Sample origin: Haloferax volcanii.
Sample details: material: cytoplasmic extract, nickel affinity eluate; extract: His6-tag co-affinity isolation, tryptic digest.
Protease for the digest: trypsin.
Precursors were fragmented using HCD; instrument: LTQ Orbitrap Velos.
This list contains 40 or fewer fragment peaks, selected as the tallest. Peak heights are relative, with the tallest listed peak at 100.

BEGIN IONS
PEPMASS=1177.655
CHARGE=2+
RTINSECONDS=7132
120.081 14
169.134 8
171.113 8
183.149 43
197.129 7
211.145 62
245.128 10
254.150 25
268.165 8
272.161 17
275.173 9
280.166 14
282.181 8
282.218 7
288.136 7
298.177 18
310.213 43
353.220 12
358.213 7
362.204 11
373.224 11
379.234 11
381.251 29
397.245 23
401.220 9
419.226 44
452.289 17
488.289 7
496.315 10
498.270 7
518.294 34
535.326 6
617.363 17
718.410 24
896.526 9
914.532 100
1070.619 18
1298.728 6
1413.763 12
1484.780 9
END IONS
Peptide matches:
- IGTFPLVAAAN[Deamidated]EVGVPVTVVGSGAK (confidence 98%)
PTMs: deamidation on N11
Theoretical neutral mass: 2353.2893 Da
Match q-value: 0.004
Measured neutral mass: 2353.295 Da
Peak identities: immonium F 120.081, int. VP-CO 169.134, b2 171.113, int. PL-CO 183.149, int. VP 197.129, int. PL 211.145, int. FP 245.128, b3-H2O 254.150, b3 272.161, y3 275.173, int. PVT-H2O 280.166, int. PVT 298.177, int. PLV 310.213, int. VGVP 353.220, int. FPL 358.213, y4 362.204, int. PLVA 381.251, int. VPVT 397.245, b4-H2O 401.220, b4 419.226, int. PLVAA 452.289, int. PVTVV 496.315, b5-H2O 498.270, y6 518.294, y7 617.363, y8 718.410, y10-H2O 896.526, y10 914.532, y12 1070.619, y14 1298.728, y15 1413.763, y16 1484.780